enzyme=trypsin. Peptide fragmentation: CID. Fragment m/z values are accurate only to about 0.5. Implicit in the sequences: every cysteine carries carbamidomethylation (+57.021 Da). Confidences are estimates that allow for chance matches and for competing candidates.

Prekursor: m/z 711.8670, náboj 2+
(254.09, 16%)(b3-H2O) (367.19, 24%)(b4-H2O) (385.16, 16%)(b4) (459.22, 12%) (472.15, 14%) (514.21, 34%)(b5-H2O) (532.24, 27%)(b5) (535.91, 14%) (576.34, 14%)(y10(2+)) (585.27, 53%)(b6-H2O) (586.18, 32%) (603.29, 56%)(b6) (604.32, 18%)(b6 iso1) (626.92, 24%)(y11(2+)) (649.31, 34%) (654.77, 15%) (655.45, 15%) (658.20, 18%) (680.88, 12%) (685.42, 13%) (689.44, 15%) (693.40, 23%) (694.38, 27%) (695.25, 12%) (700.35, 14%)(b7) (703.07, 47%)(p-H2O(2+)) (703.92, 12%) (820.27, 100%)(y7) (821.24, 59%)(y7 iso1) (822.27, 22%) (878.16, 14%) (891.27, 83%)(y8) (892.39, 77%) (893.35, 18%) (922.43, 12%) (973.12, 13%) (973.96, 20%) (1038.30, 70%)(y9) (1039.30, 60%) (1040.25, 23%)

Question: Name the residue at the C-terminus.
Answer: Lysine (K)

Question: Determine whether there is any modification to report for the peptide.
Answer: None.

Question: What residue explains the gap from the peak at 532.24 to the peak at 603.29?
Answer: The distance between the peaks is 71.05, which fits the residue mass of alanine (A), 71.04.

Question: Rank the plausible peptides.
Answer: GLTIFAPNDEAFK (probable)

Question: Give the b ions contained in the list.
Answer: b4, b5, b6 and b7.

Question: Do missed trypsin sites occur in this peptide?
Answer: Zero.